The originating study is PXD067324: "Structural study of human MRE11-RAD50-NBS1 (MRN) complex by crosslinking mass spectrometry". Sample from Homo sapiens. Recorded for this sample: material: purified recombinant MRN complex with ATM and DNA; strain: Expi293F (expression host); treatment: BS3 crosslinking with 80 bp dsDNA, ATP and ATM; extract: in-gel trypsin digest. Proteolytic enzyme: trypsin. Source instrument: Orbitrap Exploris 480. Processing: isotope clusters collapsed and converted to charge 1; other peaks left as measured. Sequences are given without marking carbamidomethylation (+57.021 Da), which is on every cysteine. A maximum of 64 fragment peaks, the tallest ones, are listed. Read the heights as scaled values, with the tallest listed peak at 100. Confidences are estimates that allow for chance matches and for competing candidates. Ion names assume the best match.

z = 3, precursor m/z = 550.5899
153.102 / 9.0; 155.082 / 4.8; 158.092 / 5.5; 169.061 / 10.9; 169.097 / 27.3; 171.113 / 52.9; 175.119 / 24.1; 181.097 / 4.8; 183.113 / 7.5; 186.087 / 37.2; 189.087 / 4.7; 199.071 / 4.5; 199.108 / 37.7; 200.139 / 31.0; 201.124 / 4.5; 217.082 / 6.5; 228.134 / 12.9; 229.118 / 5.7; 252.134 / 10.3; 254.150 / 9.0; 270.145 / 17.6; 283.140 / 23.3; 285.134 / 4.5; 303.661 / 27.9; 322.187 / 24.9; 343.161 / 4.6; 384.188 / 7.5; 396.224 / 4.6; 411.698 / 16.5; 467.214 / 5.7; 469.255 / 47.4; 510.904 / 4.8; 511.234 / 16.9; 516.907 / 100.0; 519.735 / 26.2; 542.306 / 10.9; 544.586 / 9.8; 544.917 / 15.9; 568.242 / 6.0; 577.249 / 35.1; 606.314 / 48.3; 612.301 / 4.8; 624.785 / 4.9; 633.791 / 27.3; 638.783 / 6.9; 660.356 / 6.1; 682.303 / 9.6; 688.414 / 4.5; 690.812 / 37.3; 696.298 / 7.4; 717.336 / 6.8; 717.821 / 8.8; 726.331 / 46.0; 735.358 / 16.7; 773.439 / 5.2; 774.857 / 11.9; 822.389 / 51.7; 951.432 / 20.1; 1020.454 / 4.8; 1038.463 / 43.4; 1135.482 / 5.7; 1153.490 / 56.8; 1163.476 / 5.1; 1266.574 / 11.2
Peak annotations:
| m/z | ion |
|---|---|
| 175.119 | y1 +R |
| 322.187 | y2 +F |
| 469.255 | y3 +F |
| 606.314 | y4 +H |
| 303.661 | y4++ |
| 735.358 | y5 +E |
| 822.389 | y6 +S |
| 411.698 | y6++ |
| 951.432 | y7 +E |
| 1038.463 | y8 +S |
| 519.735 | y8++ |
| 1153.490 | y9 +D |
| 577.249 | y9++ |
| 1266.574 | y10 +L |
| 633.791 | y10++ |
| 690.812 | y11++ +N |
| 726.331 | y12++ +A |
| 774.857 | y13++ +P |
| 516.907 | y13+++ |
| 199.108 | b2 +TP |
| 270.145 | b3 +A |
| 384.188 | b4 +N |
| 612.301 | b6 +LD |
| 158.092 | y1-NH3 |
| 467.214 | y7-H2O++ |
| 1020.454 | y8-H2O |
| 1135.482 | y9-H2O |
| 568.242 | y9-H2O++ |
| 624.785 | y10-H2O++ |
| 717.821 | y12-NH3++ |
| 181.097 | b2-H2O |
| 252.134 | b3-H2O |
| 682.303 | b7-NH3 |
| 171.113 | a2 |
| 544.586 | p-H2O+++ |
| 544.917 | p-NH3+++ |
| 169.097 | int(PA) |
| 186.087 | int(AN) |
| 189.087 | int(SE-CO) |
| 199.071 | int(SE-H2O) |
| 200.139 | int(NL-CO) |
| 201.124 | int(LD-CO) |
| 217.082 | int(SE) |
| 228.134 | int(NL) |
| 229.118 | int(LD) |
| 283.140 | int(PAN) |
| 285.134 | int(HF) |
| 343.161 | int(NLD) |
| 396.224 | int(PANL) |
Peptide call: TPANLDSESEHFFR
Confidence: 99%
Modified residues: none | Molecular formula: C72H104N20O25 | Monoisotopic mass: 1648.7481 Da | Precursor error: -0.2 ppm | Matched intensity: 90% | Bond coverage: 13 of 13 | Taxon: Homo sapiens | Observed mass: 1648.748 Da | Peptide ends: one end was not made by the enzyme | Order taken from the database: none